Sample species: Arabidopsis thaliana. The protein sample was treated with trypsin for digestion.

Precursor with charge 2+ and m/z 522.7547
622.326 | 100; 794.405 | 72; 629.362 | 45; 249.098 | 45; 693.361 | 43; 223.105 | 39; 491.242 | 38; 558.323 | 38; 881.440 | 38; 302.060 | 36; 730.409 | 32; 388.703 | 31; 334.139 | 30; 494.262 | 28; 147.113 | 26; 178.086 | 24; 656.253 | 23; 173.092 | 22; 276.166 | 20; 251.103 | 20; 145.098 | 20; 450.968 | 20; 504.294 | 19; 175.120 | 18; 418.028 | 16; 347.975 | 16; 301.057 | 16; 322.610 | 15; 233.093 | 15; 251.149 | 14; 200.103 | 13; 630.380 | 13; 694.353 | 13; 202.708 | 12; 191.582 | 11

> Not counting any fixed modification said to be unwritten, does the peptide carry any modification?
Yes: oxidation on M8.

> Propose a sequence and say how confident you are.
YSTAGASM[Oxidation]LK (98%)

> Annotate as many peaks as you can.
145.098: int. TA-CO; 147.113: y1; 173.092: int. TA; 200.103: int. AGA; 223.105: a2; 233.093: b2-H2O; 251.103: b2; 334.139: b3-H2O; 388.703: y8-H2O^2+; 494.262: y4; 558.323: y6-CH4SO; 622.326: y6; 629.362: y7-CH4SO; 693.361: y7; 730.409: y8-CH4SO; 794.405: y8; 881.440: y9

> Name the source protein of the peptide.
Amidophosphoribosyltransferase 1, chloroplastic (ASE1, Q9SI61), residues 164 to 173; the same sequence is also encoded elsewhere (other genes: 2).

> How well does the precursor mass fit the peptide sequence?
Error -0.9 ppm vs. calculated m/z 522.7551.

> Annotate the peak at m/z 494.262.
The peak at m/z 494.262 is assigned to y4, which represents the last 4 residues (SMLK), charge 1+.